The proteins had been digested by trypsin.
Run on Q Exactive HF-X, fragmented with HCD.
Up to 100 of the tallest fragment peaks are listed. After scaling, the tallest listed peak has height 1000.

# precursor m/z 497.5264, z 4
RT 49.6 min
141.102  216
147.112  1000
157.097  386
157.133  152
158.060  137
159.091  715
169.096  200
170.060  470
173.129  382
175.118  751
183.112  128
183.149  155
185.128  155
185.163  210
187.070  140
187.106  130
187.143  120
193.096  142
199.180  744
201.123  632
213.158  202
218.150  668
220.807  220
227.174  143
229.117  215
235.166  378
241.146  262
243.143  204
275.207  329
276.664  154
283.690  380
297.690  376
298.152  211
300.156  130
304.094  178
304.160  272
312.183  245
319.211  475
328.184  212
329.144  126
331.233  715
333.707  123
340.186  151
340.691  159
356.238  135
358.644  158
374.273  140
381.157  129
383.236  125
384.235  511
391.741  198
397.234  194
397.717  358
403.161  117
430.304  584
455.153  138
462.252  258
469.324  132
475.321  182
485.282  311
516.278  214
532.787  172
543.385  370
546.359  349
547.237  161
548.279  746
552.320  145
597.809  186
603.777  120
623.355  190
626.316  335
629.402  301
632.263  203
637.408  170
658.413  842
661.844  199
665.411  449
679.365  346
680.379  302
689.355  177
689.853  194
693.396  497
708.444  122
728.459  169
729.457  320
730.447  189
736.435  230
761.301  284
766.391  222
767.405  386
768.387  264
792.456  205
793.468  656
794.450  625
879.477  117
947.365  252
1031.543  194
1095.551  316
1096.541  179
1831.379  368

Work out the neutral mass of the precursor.
1986.076 Da = 4 × (m/z − 1.00728).

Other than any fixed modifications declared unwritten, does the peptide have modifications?
Yes, it has oxidation on M14.

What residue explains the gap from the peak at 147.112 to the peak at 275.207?
Difference 128.095, in line with lysine (K) (residue mass 128.095).

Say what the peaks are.
147.112 y1, 548.279 y10++, 793.468 b8, 384.235 b3, 693.396 y6, 665.411 b6, 297.690 b5++, 546.359 y5, 626.316 y12++, 275.207 y2, 1095.551 y10, 462.252 y8++, 736.435 b7, 516.278 y10-CH4SO++, 792.456 y7, 661.844 y13++, 397.234 b8++, 597.809 y11++, 475.321 y4, 304.094 int(GDM), 532.787 b11++, 637.408 a6, 728.459 y7-CH4SO, 374.273 y3, 356.238 a3, 329.144 int(GVGD), 708.444 a7, 403.161 int(VGDM)

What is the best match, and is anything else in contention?
LNRLPAAGVGDMVM(+15.99)ATVKK
Posterior probability: 98%
Not ruled out: -
Probably mixed in: WKDSDEADLVLAK (3+, m/z 497.26): 218.150 y2, 331.233 y3, 430.304 y4, 543.385 y5, 632.263 b5, 658.413 y6, 947.365 b8